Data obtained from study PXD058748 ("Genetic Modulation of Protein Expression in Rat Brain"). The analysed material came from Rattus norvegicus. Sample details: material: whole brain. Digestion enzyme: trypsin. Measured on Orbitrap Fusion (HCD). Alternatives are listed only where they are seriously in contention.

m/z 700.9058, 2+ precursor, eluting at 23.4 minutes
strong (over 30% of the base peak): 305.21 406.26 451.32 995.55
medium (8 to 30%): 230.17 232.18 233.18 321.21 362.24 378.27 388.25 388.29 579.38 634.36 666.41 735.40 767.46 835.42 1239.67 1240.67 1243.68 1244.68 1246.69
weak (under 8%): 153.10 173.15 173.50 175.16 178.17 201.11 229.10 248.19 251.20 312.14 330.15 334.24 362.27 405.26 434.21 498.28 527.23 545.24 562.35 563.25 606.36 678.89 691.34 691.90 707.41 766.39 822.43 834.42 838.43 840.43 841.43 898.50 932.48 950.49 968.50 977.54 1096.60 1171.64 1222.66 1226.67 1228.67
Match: [TMTpro]-TPMTSQK[TMTpro] (99%)
Modified residues: a TMTpro tag on the N-terminus and a TMTpro tag on K7
Elemental formula: C48[13C]14H107N11[15N]4O18S
Calculated mass: 1399.7990 Da
Neutral mass: 1399.797 Da
Residues whose order the peaks leave open: none
What each peak is: internal PM-CO at 201.11 | internal PM at 229.10 | whole tag at 305.21 | internal PMT-H2O at 312.14 | internal PMT at 330.15 | a1 at 378.27 | b1 at 406.26 | y1 at 451.32 | y6^2+ at 498.28 | internal PMTSQ at 545.24 | y2-NH3 at 562.35 | y2 at 579.38 | a3 at 606.36 | b3 at 634.36 | y3 at 666.41 | prec-H2O^2+ at 691.90 | a4 at 707.41 | b4 at 735.40 | y4 at 767.46 | b5 at 822.43 | y5 at 898.50 | b6-H2O at 932.48 | b6 at 950.49 | y6-H2O at 977.54 | y6 at 995.55